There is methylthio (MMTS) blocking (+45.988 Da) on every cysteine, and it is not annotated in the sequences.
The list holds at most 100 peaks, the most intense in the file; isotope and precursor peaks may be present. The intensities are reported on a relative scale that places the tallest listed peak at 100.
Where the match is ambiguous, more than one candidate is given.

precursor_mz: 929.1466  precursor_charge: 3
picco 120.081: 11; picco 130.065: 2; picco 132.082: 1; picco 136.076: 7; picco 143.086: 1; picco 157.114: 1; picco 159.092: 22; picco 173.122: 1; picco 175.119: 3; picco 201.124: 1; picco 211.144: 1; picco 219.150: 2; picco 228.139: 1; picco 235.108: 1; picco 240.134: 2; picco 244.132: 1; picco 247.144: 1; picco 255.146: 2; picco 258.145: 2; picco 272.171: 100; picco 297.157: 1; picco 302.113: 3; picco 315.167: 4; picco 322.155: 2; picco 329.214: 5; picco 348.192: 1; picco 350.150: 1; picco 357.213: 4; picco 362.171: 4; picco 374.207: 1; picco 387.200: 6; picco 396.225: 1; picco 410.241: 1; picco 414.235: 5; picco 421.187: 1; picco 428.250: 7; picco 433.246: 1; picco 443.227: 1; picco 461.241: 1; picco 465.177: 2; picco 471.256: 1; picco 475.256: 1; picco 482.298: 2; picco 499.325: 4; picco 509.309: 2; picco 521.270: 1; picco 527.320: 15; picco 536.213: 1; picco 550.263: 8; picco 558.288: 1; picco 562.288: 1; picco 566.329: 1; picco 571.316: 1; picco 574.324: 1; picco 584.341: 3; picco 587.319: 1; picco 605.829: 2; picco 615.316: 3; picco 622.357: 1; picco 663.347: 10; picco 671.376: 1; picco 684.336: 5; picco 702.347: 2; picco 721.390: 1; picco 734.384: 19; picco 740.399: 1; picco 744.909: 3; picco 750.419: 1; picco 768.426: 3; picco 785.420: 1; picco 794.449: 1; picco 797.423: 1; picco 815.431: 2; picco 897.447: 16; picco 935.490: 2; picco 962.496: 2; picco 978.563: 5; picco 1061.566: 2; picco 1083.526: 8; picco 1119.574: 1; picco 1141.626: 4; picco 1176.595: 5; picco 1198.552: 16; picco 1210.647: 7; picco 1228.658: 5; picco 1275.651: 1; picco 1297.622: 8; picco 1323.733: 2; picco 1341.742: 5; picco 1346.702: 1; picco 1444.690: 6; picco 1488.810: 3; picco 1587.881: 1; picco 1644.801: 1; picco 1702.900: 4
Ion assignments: [(175.12, "y1 +R"), (272.17, "y2 +P"), (387.20, "y3 +D"), (550.26, "y4 +Y"), (663.35, "y5 +I"), (734.38, "y6 +A"), (897.45, "y7 +Y"), (1083.53, "y8 +W"), (1198.55, "y9 +D"), (1297.62, "y10 +V"), (1444.69, "y11 +F"), (1644.80, "y13 +SL"), (201.12, "b2 +LS"), (258.15, "b3 +G"), (357.21, "b4 +V"), (428.25, "b5 +A"), (527.32, "b6 +V"), (584.34, "b7 +G"), (768.43, "b9 +PS"), (978.56, "b11 +PL"), (1141.63, "b12 +Y"), (1228.66, "b13 +S"), (1341.74, "b14 +L"), (1488.81, "b15 +F"), (1587.88, "b16 +V"), (1702.90, "b17 +D"), (255.15, "y2-NH3"), (240.13, "b3-H2O"), (410.24, "b5-H2O"), (509.31, "b6-H2O"), (566.33, "b7-H2O"), (750.42, "b9-H2O"), (1210.65, "b13-H2O"), (1323.73, "b14-H2O"), (499.33, "a6"), (211.14, "int(PL)"), (219.15, "int(FV-CO)"), (235.11, "int(YA)"), (244.13, "int(SGV)"), (247.14, "int(FV)"), (302.11, "int(DW)"), (315.17, "int(SGVA)"), (322.16, "int(WY-CO)"), (348.19, "int(SLF)"), (350.15, "int(WY)"), (362.17, "int(FVD)"), (374.21, "int(PLY)"), (421.19, "int(WYA)"), (461.24, "int(SPLY)"), (465.18, "int(DWY)"), (475.26, "int(LFVD)"), (536.21, "int(DWYA)"), (574.32, "int(PLYSL)"), (721.39, "int(PLYSLF)"), (120.08, "F immonium"), (136.08, "Y immonium"), (159.09, "W immonium")]
Proposed peptide: LSGVAVGPSPLYSLFVDWYAIYDPR (prob. 99%)
Mods: none
Elemental formula: C134H193N29O36
Mass error: +0.6 ppm
Share of listed intensity explained: 85%
Bond coverage: 21 of 24
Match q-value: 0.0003
Neutral mass: 2784.418 Da

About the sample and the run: Sample: Paramecium triaurelia. The sample: strain: 51; material: whole cells; time: about 1.5 h before onset of autogamy; extract: anti-FLAG immunoprecipitation. The digestion used trypsin. Acquisition instrument: LTQ Orbitrap Elite.